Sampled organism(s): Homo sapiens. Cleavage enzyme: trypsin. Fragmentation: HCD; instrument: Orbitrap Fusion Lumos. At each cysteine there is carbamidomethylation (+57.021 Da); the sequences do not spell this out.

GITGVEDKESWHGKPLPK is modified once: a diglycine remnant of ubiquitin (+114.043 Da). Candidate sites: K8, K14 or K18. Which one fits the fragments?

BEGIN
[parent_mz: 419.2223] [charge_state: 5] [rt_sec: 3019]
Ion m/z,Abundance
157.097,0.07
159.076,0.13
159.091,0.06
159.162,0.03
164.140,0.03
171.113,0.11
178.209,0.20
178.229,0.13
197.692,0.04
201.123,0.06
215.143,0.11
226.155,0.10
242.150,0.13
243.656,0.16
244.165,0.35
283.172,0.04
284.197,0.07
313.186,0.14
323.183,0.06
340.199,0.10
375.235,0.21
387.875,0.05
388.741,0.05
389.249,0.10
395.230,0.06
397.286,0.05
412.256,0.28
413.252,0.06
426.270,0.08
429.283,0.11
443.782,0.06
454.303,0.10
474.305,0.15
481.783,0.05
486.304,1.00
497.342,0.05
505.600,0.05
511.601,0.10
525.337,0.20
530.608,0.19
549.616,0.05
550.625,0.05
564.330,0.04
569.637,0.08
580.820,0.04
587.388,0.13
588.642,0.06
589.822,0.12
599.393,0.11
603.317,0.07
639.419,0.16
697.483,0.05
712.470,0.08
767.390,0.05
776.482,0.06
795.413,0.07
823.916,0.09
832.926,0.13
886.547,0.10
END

GITGVEDK[+114.0429]ESWHGKPLPK, with K8 as the site. When tested against y10++ at 589.822, y6 at 639.419 and y7 at 776.482, the placement at K8 holds and the placement at K14 does not. Evidence: y4 at 454.303, y10++ at 589.822 and y6 at 639.419. Fits K8. Does not fit K18.

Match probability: 99%
Marked peaks: 159.091 -> imm W, 171.113 -> b2, 226.155 -> y2-H2O, 244.165 -> y2, 323.183 -> internal HGK, 388.741 -> y7++, 454.303 -> y4, 481.783 -> y8++, 580.820 -> y10-H2O++, 588.642 -> y14+++, 589.822 -> y10++, 639.419 -> y6, 776.482 -> y7, 823.916 -> y13-H2O++, 832.926 -> y13++